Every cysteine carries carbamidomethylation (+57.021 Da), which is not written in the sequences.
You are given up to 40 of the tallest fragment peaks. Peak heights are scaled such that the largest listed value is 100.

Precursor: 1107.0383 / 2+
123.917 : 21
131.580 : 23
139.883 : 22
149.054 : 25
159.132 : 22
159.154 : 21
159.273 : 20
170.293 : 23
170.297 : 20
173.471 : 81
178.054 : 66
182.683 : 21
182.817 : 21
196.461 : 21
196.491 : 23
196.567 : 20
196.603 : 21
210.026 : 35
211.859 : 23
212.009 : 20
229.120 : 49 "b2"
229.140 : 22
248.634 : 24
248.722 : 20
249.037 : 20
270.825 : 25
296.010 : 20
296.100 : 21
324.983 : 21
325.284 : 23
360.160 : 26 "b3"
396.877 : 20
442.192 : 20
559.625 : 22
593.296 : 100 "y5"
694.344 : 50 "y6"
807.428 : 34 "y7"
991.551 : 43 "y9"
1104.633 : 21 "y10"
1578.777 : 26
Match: EVMYLDDNEIAILTPEGYK
Reliability: 90%
Theoretical neutral mass: 2212.0610 Da
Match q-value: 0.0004
Order not shown by the fragments: E1-V2, Y4-E9, A11-I12, P15-K19

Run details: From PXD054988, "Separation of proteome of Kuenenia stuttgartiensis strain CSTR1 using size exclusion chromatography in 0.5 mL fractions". Sample species: Candidatus Kuenenia stuttgartensis. Sample details: run type: fraction series; strain: CSTR1; material: cell extract; extract: size exclusion fraction F18 (0.5 mL); fraction: F18. Proteins were subjected to digestion with trypsin. Spectra were recorded on Orbitrap Fusion using HCD fragmentation.